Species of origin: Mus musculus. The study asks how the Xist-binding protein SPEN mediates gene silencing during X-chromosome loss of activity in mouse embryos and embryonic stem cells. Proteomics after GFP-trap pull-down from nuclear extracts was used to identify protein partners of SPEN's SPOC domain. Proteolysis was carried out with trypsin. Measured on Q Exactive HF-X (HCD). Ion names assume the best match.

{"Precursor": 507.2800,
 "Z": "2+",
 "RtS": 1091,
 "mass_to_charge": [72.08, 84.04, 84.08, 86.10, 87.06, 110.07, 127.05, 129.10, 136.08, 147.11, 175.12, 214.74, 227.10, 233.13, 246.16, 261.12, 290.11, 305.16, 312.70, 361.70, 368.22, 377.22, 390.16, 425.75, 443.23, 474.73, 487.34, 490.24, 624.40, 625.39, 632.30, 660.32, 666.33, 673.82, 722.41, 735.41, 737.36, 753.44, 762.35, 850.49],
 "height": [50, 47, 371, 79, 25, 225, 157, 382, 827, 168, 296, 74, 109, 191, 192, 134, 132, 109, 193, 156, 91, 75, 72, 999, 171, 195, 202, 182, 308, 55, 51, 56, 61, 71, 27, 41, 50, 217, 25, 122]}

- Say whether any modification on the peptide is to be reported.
  No modifications to list.

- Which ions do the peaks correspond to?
  84.04  immonium E-H2O
84.08  immonium K-NH3
86.10  immonium L/I
110.07  immonium H
129.10  y1-H2O
136.08  immonium Y
147.11  y1
227.10  internal-PE
233.13  a2
261.12  b2
312.70  y5++
368.22  y6-H2O++
377.22  y6++
390.16  b3
425.75  y7++
487.34  y4
624.40  y5
753.44  y6
850.49  y7

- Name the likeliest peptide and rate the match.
  YPEHAIRK
Match confidence: 99%

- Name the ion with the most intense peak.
  The signal at m/z 425.75 is annotated y7++: the last 7 residues (PEHAIRK), charge 2+.

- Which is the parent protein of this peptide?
  DNA replication licensing factor MCM5 (Mcm5, P49718), residues 703 to 710.

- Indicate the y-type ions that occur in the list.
  y1, y4, y5, y6 and y7.

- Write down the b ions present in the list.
  b2 and b3.